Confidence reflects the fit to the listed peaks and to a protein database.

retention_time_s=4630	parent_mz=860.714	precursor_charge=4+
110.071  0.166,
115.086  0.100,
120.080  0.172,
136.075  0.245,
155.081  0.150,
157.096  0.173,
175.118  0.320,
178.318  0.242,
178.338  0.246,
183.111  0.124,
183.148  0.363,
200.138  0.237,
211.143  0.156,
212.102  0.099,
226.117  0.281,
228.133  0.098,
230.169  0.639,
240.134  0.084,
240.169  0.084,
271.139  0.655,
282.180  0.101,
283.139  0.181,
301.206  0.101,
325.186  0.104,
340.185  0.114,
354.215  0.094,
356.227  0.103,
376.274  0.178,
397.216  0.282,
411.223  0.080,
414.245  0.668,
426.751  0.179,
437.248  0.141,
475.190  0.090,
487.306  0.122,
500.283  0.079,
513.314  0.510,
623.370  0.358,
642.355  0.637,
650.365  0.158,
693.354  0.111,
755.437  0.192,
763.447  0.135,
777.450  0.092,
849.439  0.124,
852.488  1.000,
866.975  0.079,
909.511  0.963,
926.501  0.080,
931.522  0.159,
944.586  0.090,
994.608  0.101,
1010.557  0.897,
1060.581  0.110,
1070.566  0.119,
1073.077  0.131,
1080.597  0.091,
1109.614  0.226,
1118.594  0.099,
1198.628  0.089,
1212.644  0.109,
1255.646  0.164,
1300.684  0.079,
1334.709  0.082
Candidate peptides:
1. GVNIGGAGSYIYEK(+229.16)PLAEGPQVTGPIEVPAAR - 0.90
Modified residues: a TMT 6/10/11-plex tag on K14; Formula: C152[13C]4H248N39[15N]O47; Share of listed intensity explained: 68%; Backbone bonds with an ion: 10 of 31; Protein match: Cysteine-rich protein 2 (CRIP2, P52943); Residues: 66-97; Organism: Homo sapiens; Neutral mass: 3438.827 Da; Order taken from the database: G1-V2, I4-V22, P29-A31
Annotation: 136.075 -> imm Y, 155.081 -> internal-GP, 157.096 -> b2, 175.118 -> y1, 183.148 -> internal-PL-CO, 200.138 -> internal-NI-CO, 211.143 -> internal-PL, 226.117 -> internal-PQ, 228.133 -> internal-NI, 230.169 -> cleaved tag, 240.134 -> internal-PAA, 271.139 -> b3, 282.180 -> internal-PLA, 283.139 -> internal-GPQ, 325.186 -> internal-PQV, 340.185 -> internal-PIE, 397.216 -> y4-NH3, 411.223 -> internal-PLAE, 414.245 -> y4, 426.751 -> y8++, 487.306 -> internal-EK(+229.16), 513.314 -> y5, 642.355 -> y6, 650.365 -> internal-YEK(+229.16), 755.437 -> y7, 763.447 -> internal-IYEK(+229.16), 852.488 -> y8, 909.511 -> y9, 1010.557 -> y10

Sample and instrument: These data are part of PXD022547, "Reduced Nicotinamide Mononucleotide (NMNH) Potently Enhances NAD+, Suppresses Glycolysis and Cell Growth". Biological source: Homo sapiens. Proteins were subjected to digestion with trypsin. Instrument used: Orbitrap Fusion Lumos. Fragmentation used: HCD.